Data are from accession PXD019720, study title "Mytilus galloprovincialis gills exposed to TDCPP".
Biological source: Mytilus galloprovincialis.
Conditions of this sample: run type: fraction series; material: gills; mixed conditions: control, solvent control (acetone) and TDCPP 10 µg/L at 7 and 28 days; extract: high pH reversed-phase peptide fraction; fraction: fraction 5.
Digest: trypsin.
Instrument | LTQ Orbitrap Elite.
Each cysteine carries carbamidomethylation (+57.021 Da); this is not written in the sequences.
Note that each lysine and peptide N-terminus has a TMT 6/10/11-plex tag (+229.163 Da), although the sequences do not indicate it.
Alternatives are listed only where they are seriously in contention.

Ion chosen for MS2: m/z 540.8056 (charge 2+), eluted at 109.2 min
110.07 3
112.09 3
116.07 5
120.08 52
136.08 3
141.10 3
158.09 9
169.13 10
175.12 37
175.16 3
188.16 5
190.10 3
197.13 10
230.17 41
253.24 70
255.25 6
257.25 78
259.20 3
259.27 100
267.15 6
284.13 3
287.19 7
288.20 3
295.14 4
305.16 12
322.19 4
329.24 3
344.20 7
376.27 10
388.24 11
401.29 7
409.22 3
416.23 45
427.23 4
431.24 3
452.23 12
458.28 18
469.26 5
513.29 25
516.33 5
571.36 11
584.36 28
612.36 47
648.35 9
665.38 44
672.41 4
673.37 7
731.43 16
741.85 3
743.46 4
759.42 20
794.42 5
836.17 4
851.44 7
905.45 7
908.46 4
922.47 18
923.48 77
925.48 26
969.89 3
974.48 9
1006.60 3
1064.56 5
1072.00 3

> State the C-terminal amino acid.
It is arginine (R).

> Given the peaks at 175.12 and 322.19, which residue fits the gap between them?
They sit 147.07 apart, and that matches phenylalanine (F) (residue mass 147.07).

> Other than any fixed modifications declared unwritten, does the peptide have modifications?
No reportable modification.

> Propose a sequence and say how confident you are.
GEPVFFR (99%)

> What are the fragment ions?
- Imm-F, 120.08
- b4, 612.36
- b2, 416.23
- y5, 665.38
- intact tag, 230.17
- y1, 175.12
- a4, 584.36
- b3, 513.29
- b5, 759.42
- a5, 731.43
- y2-NH3, 305.16
- y3-NH3, 452.23
- a2, 388.24
- y1-NH3, 158.09
- y5-NH3, 648.35
- int PVF, 344.20
- b1, 287.19
- y3, 469.26
- y6, 794.42
- y2, 322.19
- a1, 259.20
- Imm-R-NH3, 112.09

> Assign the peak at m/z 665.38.
Ion: y5. m/z: 665.38. Corresponds to the last 5 residues (PVFFR), charge 1+.